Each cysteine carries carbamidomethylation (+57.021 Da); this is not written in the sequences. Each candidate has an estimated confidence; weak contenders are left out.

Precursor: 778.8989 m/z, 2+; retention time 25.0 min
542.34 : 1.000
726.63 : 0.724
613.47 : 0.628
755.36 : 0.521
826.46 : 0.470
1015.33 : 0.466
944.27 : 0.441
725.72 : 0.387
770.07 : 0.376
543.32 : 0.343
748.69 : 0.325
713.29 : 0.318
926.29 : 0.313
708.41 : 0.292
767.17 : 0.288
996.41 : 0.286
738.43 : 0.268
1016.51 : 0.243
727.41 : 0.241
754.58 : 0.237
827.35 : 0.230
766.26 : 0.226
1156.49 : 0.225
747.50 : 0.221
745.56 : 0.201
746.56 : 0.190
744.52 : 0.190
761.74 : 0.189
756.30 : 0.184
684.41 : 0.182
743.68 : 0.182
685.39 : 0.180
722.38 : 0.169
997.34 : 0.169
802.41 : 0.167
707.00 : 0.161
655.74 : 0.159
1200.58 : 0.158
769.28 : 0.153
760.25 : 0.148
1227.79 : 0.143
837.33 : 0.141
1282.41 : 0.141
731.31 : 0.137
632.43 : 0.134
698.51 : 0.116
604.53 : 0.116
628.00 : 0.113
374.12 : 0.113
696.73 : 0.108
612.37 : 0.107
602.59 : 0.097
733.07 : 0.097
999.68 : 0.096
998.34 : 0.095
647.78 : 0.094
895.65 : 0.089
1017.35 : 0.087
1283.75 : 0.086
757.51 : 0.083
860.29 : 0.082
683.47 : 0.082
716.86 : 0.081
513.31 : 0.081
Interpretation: GGGASACGLAAAAPAVQK (99%)
Modifications: only the fixed ones
Elemental formula: C64H109N21O22S
Monoisotopic mass: 1555.7777 Da
Intensity explained: 45%
Backbone bonds with an ion: 9 of 17
Measured neutral mass: 1555.783 Da
Order not fixed by the main ion series: G1-A6, G8-L9, P14-A15, Q17-K18
Fragment ions: y3 = 374.12, y5 = 542.34, y6 = 613.47, y7 = 684.41, y8 = 755.36, y9 = 826.46, y11 = 996.41, y12 = 1156.49, b9 = 731.31, b10 = 802.41, b12 = 944.27, b13 = 1015.33, b16 = 1282.41, b12-H2O = 926.29, prec-H2O^2+ = 770.07, y5 isotope = 543.32, y8 isotope = 756.30, y9 isotope = 827.35, b13 isotope = 1016.51

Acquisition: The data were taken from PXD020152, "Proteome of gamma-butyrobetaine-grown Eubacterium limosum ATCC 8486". Organism of origin: Eubacterium limosum. Conditions of this sample: strain: ATCC 8486; genome: CP019962.1; material: cells; treatment: gamma-butyrobetaine as growth substrate; dose: 50 mM; medium: defined anaerobic low salt medium. Protease: trypsin. The measurements were made on Orbitrap Fusion. Fragment tolerance: 0.5 m/z.